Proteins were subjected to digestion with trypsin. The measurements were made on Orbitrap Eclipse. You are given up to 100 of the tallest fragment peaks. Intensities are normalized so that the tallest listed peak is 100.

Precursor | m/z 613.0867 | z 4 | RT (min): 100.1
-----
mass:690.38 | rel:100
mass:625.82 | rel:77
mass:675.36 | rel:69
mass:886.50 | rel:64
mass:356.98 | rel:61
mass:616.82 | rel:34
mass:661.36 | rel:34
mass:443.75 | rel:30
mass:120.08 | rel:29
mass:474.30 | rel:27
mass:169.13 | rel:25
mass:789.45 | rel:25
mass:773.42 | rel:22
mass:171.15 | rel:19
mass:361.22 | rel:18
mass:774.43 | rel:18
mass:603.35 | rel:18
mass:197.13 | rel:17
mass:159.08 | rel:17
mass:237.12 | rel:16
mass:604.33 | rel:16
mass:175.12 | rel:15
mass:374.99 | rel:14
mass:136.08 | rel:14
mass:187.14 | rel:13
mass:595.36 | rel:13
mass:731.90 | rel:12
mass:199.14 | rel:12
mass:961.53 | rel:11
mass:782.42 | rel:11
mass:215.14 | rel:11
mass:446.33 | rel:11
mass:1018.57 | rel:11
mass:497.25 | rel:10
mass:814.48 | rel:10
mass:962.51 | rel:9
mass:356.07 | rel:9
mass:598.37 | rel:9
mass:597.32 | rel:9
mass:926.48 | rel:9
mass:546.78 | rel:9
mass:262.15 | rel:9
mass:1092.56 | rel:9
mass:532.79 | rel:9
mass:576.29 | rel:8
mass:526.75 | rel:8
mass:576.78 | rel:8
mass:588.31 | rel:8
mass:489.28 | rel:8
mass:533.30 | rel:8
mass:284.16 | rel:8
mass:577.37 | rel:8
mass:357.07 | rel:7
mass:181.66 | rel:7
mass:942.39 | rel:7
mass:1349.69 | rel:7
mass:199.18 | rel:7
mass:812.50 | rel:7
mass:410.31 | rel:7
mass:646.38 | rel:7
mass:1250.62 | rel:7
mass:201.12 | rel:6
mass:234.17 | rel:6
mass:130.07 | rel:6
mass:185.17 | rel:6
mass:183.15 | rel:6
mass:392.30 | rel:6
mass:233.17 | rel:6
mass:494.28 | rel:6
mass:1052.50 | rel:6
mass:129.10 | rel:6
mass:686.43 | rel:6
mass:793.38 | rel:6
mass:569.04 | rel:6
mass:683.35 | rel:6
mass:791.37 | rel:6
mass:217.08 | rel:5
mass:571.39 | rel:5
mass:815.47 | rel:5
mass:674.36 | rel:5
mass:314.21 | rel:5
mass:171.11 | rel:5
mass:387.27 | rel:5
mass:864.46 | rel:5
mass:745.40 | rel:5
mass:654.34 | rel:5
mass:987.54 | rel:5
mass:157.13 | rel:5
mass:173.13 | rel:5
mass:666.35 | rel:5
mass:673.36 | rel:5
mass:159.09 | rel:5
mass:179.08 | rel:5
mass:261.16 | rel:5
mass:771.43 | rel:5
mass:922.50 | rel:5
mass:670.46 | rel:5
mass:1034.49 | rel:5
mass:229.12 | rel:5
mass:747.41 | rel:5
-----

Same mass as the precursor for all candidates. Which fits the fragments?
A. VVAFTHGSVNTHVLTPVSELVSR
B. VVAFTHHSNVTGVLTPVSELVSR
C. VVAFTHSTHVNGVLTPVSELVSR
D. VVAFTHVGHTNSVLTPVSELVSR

Choice B (VVAFTHHSNVTGVLTPVSELVSR). A count of matched b and y ions gives 18 for A, 22 for B, 19 for C and 18 for D.

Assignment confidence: 0.99
Fragment annotation: y_6 (690.38), b_12^2 (625.82), b_13^2 (675.36), y_8 (886.50), b_12-H2O^2 (616.82), y_8^2 (443.75), imm(F) (120.08), y_4 (474.30), int PV-CO (169.13), y_7 (789.45), b_15-H2O^2 (773.42), a_2 (171.15), y_3 (361.22), y_5 (603.35), int PV (197.13), y_1 (175.12), int LT-CO (187.14), b_14^2 (731.90), b_2 (199.14), b_15^2 (782.42), int LT (215.14), b_9^2 (497.25), b_11^2 (597.32), b_10^2 (546.78), y_2 (262.15), b_10 (1092.56), b_11-H2O^2 (588.31), int PVS (284.16), b_13 (1349.69), b_12 (1250.62), int VT (201.12), y_9^2 (494.28), int SE (217.08), int VLT (314.21), int VA (171.11), y_9 (987.54), int VT-CO (173.13), b_13-H2O^2 (666.35), y_6-NH3 (673.36), y_7-H2O (771.43)